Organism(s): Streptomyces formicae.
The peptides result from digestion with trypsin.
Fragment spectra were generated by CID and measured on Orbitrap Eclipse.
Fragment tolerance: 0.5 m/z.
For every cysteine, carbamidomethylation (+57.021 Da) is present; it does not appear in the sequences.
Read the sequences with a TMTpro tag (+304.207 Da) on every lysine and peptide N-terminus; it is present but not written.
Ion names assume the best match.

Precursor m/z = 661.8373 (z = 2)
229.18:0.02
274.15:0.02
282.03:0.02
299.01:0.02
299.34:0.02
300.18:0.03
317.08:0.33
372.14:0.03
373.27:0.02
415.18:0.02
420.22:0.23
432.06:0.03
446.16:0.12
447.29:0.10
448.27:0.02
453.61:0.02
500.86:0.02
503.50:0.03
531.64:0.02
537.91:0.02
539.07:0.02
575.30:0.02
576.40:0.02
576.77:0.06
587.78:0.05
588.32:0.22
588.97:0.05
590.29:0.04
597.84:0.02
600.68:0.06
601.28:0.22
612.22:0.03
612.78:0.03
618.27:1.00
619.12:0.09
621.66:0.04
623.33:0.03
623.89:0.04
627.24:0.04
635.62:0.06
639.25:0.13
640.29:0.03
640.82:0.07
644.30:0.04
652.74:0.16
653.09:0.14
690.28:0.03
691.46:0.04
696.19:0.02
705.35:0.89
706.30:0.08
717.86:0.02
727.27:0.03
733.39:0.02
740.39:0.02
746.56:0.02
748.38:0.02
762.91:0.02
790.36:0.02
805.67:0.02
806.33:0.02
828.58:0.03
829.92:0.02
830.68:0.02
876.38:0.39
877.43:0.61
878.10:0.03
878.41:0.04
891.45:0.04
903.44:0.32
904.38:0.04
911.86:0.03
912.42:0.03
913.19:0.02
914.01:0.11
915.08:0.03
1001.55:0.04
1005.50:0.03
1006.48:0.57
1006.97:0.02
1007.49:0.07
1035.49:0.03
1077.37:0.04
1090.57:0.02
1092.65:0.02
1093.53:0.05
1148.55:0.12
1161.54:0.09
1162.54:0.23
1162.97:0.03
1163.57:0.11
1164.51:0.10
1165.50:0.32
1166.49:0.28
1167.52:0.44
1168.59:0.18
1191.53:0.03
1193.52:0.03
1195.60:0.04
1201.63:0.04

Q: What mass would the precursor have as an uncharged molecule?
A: Subtract 1.00728 from the m/z and multiply the result by 2: 1321.660 Da.

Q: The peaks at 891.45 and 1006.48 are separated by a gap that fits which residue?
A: The gap is 115.03, which matches aspartate (D), residue mass 115.03.

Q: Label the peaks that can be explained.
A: y3 = 317.08 | y5 = 618.27 | y6 = 733.39 | y8 = 903.44 | b1 = 420.22 | b3 = 590.29 | b4 = 705.35 | b5 = 891.45 | b6 = 1006.48 | b8 = 1148.55 | y2-NH3 = 229.18 | y3-NH3 = 300.18 | y5-NH3 = 601.28 | prec-H2O++ = 652.74 | y5 isotope = 619.12 | b4 isotope = 706.30 | y8 isotope = 904.38

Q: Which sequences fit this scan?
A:
#1 DGLDWDAAR: near certain, 99%

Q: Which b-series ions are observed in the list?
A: b1, b3, b4, b5, b6 and b8.

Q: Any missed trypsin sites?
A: Count: 0.